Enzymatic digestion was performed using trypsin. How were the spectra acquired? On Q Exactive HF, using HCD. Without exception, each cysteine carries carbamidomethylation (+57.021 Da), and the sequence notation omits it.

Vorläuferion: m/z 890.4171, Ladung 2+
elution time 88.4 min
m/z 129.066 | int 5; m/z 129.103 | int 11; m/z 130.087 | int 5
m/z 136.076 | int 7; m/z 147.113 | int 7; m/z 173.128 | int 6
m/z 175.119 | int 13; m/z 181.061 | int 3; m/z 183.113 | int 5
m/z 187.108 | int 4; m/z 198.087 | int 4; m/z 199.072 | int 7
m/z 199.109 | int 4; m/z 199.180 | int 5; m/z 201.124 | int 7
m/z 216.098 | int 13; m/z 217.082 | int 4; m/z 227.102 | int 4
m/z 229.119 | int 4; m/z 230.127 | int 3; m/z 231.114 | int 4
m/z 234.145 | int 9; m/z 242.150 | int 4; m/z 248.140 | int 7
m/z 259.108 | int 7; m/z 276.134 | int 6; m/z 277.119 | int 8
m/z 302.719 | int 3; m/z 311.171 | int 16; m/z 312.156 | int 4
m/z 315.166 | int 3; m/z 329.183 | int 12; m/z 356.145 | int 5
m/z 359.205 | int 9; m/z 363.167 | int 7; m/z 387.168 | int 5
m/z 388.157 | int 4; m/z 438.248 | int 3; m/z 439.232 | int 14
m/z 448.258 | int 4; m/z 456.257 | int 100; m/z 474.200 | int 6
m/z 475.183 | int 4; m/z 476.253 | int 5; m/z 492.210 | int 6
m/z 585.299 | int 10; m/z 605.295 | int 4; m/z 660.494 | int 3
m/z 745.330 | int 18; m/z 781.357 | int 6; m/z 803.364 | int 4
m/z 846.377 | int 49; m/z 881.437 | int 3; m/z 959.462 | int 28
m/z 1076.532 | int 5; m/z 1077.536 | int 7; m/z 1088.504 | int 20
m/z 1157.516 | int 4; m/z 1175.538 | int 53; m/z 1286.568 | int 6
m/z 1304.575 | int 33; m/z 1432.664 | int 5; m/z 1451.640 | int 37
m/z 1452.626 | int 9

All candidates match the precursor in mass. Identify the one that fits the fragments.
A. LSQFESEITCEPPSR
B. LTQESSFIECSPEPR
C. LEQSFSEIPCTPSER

LSQFESEITCEPPSR, listed as A. Totals of matched b and y ions: 15 for A, 3 for B and 6 for C.

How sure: 99%
Assignments:
173.128  a2
175.119  y1
183.113  b2-H2O
198.087  int(SQ-H2O)
199.072  int(ES-H2O)
199.109  int(EP-CO)
201.124  b2
216.098  int(SQ)
217.082  int(ES)
227.102  int(EP)
248.140  int(QF-CO)
259.108  int(FE-H2O)
276.134  int(QF)
277.119  int(FE)
311.171  b3-H2O
312.156  b3-NH3
329.183  b3
359.205  y3
363.167  int(SQF)
438.248  y4-H2O
439.232  y4-NH3
448.258  a4
456.257  y4
476.253  b4
492.210  int(SQFE)
585.299  y5
605.295  b5
745.330  y6
781.357  y13-H2O++
803.364  b7-H2O
846.377  y7
959.462  y8
1088.504  y9
1157.516  y10-H2O
1175.538  y10
1286.568  y11-H2O
1304.575  y11
1451.640  y12